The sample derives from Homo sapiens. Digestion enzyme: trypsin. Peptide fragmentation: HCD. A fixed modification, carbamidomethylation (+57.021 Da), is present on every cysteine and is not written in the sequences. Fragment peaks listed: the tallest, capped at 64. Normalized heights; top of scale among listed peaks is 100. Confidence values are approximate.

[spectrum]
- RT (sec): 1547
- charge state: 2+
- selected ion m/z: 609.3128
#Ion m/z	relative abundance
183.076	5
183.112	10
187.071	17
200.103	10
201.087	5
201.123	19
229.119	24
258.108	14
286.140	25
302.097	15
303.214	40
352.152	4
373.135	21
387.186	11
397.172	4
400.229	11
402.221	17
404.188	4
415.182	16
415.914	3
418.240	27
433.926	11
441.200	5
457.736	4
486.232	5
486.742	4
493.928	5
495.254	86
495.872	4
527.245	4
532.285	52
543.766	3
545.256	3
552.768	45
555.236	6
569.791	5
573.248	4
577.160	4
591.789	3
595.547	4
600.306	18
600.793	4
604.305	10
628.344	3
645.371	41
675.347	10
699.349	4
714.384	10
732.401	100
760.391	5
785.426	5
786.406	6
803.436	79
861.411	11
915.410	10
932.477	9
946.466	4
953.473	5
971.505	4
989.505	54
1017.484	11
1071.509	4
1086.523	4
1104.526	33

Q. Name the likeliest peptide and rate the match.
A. LDGEASINN[Deamidated]RK (confident, 99%)

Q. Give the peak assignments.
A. 732.40 y6; 495.25 y9++; 803.44 y7; 989.51 y9; 532.29 y4; 552.77 y10++; 645.37 y5; 303.21 y2; 1104.53 y10; 418.24 y3; 286.14 b3; 229.12 b2; 373.14 int. DGEA; 201.12 a2; 600.31 p-H2O++; 402.22 y7++; 187.07 int. GE; 415.18 b4; 302.10 int. DGE; 258.11 int. GEA; 387.19 a4; 400.23 y3-H2O; 714.38 y6-H2O; 915.41 b9; 932.48 y8; 555.24 b6-H2O; 786.41 y7-NH3; 785.43 y7-H2O; 183.08 int. EA-H2O; 201.09 int. EA; 397.17 b4-H2O; 527.25 b10-H2O++; 600.79 p-NH3++; 1071.51 b10; 1086.52 y10-H2O; 457.74 y8-H2O++; 486.74 y9-NH3++; 573.25 b6; 543.77 y10-H2O++; 628.34 y5-NH3; 545.26 a6

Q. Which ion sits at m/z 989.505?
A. m/z 989.505: y9, the last 9 residues (GEASINNRK), charge 1+.

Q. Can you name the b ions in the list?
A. b2, b3, b4, b6, b9 and b10.

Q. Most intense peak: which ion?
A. Ion y6 is the peak at m/z 732.401: the last 6 residues (SINNRK), charge 1+.